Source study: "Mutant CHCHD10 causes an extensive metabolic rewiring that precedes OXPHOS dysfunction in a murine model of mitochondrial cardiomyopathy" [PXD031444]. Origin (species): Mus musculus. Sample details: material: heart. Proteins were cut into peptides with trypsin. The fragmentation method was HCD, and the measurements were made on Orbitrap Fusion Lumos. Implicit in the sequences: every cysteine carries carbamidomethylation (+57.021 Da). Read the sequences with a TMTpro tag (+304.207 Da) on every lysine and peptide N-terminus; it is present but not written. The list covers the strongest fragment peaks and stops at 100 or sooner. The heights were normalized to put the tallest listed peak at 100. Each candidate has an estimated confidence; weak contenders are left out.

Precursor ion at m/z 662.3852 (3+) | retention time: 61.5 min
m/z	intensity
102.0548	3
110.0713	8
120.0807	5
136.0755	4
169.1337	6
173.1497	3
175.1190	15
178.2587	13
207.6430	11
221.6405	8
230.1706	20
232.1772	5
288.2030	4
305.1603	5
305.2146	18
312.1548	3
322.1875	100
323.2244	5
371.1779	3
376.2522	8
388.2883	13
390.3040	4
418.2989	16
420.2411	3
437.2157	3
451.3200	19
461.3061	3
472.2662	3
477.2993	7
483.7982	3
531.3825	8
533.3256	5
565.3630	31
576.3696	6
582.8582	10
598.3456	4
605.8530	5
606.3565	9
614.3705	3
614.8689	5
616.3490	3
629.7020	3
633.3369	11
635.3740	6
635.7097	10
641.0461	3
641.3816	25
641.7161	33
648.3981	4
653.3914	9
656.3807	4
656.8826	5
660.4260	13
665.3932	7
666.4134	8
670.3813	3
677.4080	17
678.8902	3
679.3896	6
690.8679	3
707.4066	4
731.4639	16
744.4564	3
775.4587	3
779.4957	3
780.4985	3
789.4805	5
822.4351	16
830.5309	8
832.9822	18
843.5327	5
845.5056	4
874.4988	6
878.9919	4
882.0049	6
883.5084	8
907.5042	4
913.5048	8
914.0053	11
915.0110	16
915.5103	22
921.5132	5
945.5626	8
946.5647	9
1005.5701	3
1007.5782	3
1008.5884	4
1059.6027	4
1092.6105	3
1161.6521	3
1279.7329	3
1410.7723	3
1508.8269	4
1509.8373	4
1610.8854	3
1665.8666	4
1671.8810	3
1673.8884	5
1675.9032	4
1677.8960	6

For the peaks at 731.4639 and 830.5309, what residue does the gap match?
A residue mass of 99.0684, that of valine (V), matches the observed gap of 99.0670.

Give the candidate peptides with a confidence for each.
LIEAVDNM(ox)LTNK 90%

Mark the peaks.
102.0548 [Imm-E], 305.2146 [whole tag], 390.3040 [a1], 418.2989 [b1], 451.3200 [y1], 531.3825 [b2], 565.3630 [y2], 641.0461 [precursor-CH4SO+++], 648.3981 [y3-H2O], 656.3807 [precursor-H2O+++], 660.4260 [b3], 666.4134 [y3], 731.4639 [b4], 779.4957 [y4], 830.5309 [b5], 945.5626 [b6], 946.5647 [b6 M+1], 1059.6027 [b7]
Apparently also in the isolation window: ATVMDVKPVDFR/3 at m/z 662.72, with 175.1190 [y1], 322.1875 [y2], 437.2157 [y3], 477.2993 [b2], 576.3696 [b3], 633.3369 [y5], 707.4066 [b4], 822.4351 [b5], 1279.7329 [y8], 1410.7723 [y9], 1509.8373 [y10], 1610.8854 [y11]